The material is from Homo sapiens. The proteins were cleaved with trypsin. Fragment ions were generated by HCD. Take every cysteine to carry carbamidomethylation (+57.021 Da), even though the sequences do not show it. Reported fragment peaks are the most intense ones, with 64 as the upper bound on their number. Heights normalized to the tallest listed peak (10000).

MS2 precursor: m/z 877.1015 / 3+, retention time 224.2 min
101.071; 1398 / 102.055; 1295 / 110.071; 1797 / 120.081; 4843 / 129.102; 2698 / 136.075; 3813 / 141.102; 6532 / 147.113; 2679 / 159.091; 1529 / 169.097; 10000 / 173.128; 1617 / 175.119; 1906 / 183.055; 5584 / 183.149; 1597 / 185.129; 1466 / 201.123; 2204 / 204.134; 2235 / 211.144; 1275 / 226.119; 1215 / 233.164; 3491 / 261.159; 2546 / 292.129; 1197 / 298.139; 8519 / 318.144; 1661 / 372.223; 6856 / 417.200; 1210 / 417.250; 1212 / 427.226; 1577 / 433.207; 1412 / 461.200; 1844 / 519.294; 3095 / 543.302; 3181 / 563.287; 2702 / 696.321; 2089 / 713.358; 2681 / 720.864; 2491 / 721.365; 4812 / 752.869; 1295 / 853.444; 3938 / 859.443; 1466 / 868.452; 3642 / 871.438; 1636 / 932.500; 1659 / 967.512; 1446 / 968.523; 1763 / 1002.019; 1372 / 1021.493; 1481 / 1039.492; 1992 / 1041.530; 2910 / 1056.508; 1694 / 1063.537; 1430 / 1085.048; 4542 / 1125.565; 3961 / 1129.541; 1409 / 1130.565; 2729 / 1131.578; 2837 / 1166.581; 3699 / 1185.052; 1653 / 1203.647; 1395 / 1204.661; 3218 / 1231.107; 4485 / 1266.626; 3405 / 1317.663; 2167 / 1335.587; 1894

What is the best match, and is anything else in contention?
PAEYSSMVRPICLPDASHVFPAGK
Chance of being right: 99%

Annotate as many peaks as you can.
102.055 is immonium E, 110.071 is immonium H, 120.081 is immonium F, 129.102 is y1-H2O, 136.075 is immonium Y, 141.102 is a2, 147.113 is y1, 169.097 is b2, 183.149 is PI-CO internal, 204.134 is y2, 211.144 is PI internal, 226.119 is PAG internal, 298.139 is b3, 372.223 is y4, 433.207 is a4, 461.200 is b4, 519.294 is y5, 563.287 is y11^2, 696.321 is b12^2, 752.869 is b13^2, 932.500 is y17^2, 1041.530 is y19^2, 1085.048 is y20^2, 1125.565 is y11, 1129.541 is b20^2, 1166.581 is y21^2, 1231.107 is y22^2, 1266.626 is y23^2

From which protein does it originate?
Suppressor of tumorigenicity 14 protein (ST14, Q9Y5Y6), residues 720 to 743.

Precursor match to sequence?
Taking 877.1016 as the calculated m/z, the error equals -0.1 ppm.